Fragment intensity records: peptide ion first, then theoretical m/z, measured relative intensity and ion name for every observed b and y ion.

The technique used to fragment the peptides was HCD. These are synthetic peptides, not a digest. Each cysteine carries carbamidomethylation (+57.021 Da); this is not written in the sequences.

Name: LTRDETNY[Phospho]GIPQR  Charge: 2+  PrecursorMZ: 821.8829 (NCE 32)
175.1190 24 y1
215.1390 3 b2
303.1775 3 y2
371.2401 11 b3
400.2303 90 y3
486.2671 22 b4
513.3143 4 y4
565.7293 1 b9^2
570.3358 9 y5
615.3097 13 b5
714.8170 12 y11^2
716.3574 4 b6
765.3408 10 y12^2
813.3655 100 y6
830.4003 4 b7
927.4084 7 y7
1028.4561 13 y8
1073.4299 2 b8
1130.4514 7 b9
1157.4987 7 y9
1243.5354 32 b10
1272.5256 8 y10
1468.6469 5 b12

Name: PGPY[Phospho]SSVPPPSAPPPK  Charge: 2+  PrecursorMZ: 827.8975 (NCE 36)
147.1128 4 y1
155.0815 5 b2
244.1656 23 y2
341.2183 61 y3
438.2711 100 y4
495.1639 17 b4
509.3082 4 y5
582.1960 9 b5
669.2280 5 b6
693.3930 10 y7
750.8604 1 y14^2
768.2964 13 b7
790.4457 19 y8
865.3492 4 b8
887.4985 73 y9
986.5670 2 y10
1073.5990 1 y11
1160.6310 1 y12
1217.5238 1 b12

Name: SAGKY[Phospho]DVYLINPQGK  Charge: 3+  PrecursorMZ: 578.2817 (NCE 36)
147.1128 8 y1
159.0764 13 b2
204.1343 13 y2
332.1928 8 y3
401.1626 2 b7^2
429.2456 100 y4
543.2885 54 y5
587.2225 7 b5
656.3726 41 y6
702.2495 20 b6
769.4567 24 y7
801.3179 47 b7
932.5200 3 y8
964.3812 26 b8
1077.4652 8 b9

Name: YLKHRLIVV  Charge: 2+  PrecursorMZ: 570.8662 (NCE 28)
118.0863 3 y1
217.1547 16 y2
277.1547 14 b2
349.7085 3 b5^2
368.7451 3 y6^2
405.2496 4 b3
406.2505 10 b6^2
432.7925 50 y7^2
462.7925 76 b7^2
489.3346 18 y8^2
512.3267 100 b8^2
542.3085 1 b4
599.4239 14 y5
698.4097 3 b5
736.4828 70 y6
811.4937 5 b6
864.5778 51 y7
924.5778 18 b7
977.6619 3 y8
1023.6462 4 b8

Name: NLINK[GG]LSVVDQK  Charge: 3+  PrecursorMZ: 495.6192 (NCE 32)
138.0893 2 y2^2
147.1128 9 y1
228.1343 50 b2
245.1370 2 y4^2
275.1714 40 y2
294.6712 2 y5^2
341.2183 19 b3
390.1983 44 y3
455.2613 4 b4
489.2667 61 y4
515.7982 7 y8^2
572.8196 12 y9^2
588.3351 34 y5
629.3617 9 y10^2
675.3672 100 y6
685.9037 1 y11^2
697.3992 10 b5
788.4512 35 y7
810.4832 2 b6
897.5153 1 b7
1030.5891 8 y8
1144.6321 4 y9